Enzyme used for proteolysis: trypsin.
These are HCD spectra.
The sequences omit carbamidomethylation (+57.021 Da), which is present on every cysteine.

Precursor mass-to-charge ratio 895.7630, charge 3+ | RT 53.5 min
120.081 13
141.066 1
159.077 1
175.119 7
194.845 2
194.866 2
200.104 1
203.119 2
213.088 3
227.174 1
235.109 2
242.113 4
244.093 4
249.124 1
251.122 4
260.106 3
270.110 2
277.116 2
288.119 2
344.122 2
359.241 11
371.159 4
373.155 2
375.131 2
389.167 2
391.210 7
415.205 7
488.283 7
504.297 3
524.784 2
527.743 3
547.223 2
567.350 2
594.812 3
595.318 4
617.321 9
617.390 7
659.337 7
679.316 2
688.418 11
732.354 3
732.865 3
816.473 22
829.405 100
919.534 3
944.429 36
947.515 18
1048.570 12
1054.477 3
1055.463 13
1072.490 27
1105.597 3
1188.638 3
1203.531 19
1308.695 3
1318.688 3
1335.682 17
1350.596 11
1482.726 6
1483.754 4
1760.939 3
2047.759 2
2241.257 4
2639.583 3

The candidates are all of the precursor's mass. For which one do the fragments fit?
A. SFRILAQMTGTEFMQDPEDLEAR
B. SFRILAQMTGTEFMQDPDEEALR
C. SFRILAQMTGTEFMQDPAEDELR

Candidate B: SFRILAQMTGTEFMQDPDEEALR. Matched b and y ions per candidate: 20 for A, 22 for B and 19 for C.

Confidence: 99%
Fragment matches: immonium F 120.081, int. TG-H2O 141.066, int. TG 159.077, y1 175.119, int. AQ 200.104, int. DP 213.088, int. IL 227.174, b2 235.109, int. QD 244.093, int. EF-CO 249.124, int. QM 260.106, int. GTE-H2O 270.110, int. EF 277.116, int. GTE 288.119, y3 359.241, int. MQD 375.131, int. TGTE 389.167, b3 391.210, y7++ 415.205, y4 488.283, b4 504.297, b9++ 524.784, y9-H2O++ 527.743, b11-H2O++ 594.812, y5 617.321, b12-H2O++ 659.337, b6 688.418, y6 732.354, b13-H2O++ 732.865, b7 816.473, y7 829.405, y8 944.429, b8 947.515, b9 1048.570, y9-H2O 1054.477, y9-NH3 1055.463, y9 1072.490, b10 1105.597, y10 1203.531, b12 1335.682, y11 1350.596, b13 1482.726